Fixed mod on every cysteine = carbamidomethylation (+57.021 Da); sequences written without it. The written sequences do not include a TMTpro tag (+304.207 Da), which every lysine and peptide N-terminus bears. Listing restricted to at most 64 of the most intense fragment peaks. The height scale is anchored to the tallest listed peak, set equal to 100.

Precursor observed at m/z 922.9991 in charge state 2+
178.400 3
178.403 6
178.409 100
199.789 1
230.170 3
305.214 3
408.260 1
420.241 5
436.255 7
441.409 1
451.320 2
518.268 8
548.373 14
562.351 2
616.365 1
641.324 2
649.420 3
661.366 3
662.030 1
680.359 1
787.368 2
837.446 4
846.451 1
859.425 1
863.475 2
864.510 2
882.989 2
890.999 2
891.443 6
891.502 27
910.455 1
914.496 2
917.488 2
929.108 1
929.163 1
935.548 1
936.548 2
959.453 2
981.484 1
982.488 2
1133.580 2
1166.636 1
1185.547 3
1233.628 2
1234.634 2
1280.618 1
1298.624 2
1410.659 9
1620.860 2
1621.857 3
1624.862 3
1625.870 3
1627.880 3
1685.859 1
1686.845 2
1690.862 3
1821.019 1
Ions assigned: 451.32 [y1], 548.37 [y2], 649.42 [y3], 864.51 [y5], 935.55 [y6], 420.24 [b1], 680.36 [b3], 910.46 [b5], 981.48 [b6], 616.37 [b3-CH4SO], 846.45 [b5-CH4SO], 917.49 [b6-CH4SO], 1233.63 [b9-CH4SO], 891.00 [parent-CH4SO++], 305.21 [whole tag], 1234.63 [b9-CH4SO 13C]
ID: DM[Oxidation]ITEASQTPK
Conf.: 90%
Formula: C66[13C]14H135N15[15N]4O27S
Theoretical neutral mass: 1843.9847 Da
Error: -0.5 ppm
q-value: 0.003
Protein: Large ribosomal subunit protein mL62 (MRPL58, Q14197)
Residues whose order the peaks leave open: M2-I3, T4-E5, S7-Q8
Looks chimeric with: MPGAPETAPGDGAGASR (2+), giving 518.27 [y6], 661.37 [b4], 787.37 [y9], 959.45 [y11], 1185.55 [y13], 1410.66 [y16]

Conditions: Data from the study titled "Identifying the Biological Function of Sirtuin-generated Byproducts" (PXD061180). The material is from Homo sapiens. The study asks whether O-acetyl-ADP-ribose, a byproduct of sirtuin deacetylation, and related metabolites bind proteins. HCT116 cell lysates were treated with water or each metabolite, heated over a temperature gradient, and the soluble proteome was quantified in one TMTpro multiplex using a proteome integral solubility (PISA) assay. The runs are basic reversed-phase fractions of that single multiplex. Experimental condition: strain: HCT116; material: cell lysate; extract: soluble fraction after 48-58 °C heat gradient; multiplexed treatments: water control, O-acetyl-ADP-ribose, ADP-ribose, nicotinamide, NAD, AMP (1 mM each). Digestion was done with trypsin. How were the spectra acquired? On Orbitrap Fusion Lumos, using HCD.